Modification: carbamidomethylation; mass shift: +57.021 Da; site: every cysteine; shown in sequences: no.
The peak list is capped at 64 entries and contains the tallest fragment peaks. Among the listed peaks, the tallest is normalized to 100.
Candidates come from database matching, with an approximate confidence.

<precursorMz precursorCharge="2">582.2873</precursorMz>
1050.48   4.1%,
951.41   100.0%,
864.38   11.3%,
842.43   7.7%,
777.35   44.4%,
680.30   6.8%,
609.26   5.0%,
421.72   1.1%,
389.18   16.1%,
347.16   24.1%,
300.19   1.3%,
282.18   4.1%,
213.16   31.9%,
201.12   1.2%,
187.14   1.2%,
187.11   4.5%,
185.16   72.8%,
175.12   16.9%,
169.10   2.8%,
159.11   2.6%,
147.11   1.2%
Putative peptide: IVSSPAFN(+0.98)GDR
Posterior probability: 98%
Molecular formula: C50H78N14O18; Calculated mass: 1162.5619 Da; Share of listed intensity explained: 97%; Observed mass: 1162.560 Da; Order not shown by the fragments: F7-N8, G9-D10
Labelled peaks:
175.12  y1
347.16  y3
609.26  y5
680.30  y6
777.35  y7
389.18  y7(2+)
864.38  y8
951.41  y9
1050.48  y10
213.16  b2
300.19  b3
282.18  b3-H2O
185.16  a2
159.11  int VS-CO
169.10  int PA
187.11  int VS

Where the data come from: Proteins were digested with trypsin. Data were collected on Q Exactive.